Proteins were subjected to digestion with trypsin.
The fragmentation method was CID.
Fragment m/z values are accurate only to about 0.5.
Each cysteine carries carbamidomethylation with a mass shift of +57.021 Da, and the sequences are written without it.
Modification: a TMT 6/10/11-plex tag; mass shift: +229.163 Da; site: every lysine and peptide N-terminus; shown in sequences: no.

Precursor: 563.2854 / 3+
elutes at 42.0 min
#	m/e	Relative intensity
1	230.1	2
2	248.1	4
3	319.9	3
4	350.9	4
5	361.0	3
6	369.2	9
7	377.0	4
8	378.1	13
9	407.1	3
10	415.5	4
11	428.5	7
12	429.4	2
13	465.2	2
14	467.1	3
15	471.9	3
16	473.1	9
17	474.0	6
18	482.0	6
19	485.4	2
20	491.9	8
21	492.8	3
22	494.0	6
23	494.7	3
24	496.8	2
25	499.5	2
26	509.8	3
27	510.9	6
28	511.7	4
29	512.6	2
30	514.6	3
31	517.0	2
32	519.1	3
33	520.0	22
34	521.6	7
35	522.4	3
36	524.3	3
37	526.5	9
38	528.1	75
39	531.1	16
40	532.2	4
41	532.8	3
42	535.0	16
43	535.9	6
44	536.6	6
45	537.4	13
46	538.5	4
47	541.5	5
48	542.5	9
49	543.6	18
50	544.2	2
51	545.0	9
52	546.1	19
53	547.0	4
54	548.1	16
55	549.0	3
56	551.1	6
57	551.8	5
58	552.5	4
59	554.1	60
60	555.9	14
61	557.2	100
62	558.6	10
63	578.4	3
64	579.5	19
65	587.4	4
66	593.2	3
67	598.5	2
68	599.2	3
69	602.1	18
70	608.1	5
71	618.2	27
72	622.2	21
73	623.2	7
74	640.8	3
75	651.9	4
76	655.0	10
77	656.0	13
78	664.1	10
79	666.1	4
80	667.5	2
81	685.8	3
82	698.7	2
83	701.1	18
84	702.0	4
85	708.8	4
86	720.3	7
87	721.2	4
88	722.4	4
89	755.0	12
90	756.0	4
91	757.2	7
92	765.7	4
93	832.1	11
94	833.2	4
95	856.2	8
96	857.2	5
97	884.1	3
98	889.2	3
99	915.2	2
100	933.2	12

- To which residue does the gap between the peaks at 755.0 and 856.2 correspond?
  A gap of 101.2 fits threonine (T), residue mass 101.0.

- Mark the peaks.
  361.0 is y2; 531.1 is y4; 618.2 is y5; 755.0 is y6; 378.1 is y6^2; 856.2 is y7; 543.6 is y9^2; 473.1 is b2; 602.1 is b3; 701.1 is b4; 832.1 is b5; 933.2 is b6; 579.5 is b8^2; 369.2 is y6-H2O^2; 526.5 is b7-H2O^2; 557.2 is precursor-H2O^3; 532.2 is y4 iso1; 702.0 is b4 iso1; 756.0 is y6 iso1; 833.2 is b5 iso1; 857.2 is y7 iso1

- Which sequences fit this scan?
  {"NEEVMTHSGLWR": 0.99}

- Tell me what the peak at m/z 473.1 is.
  mz=473.1; ion=b2; description=the first 2 residues (NE), charge 1+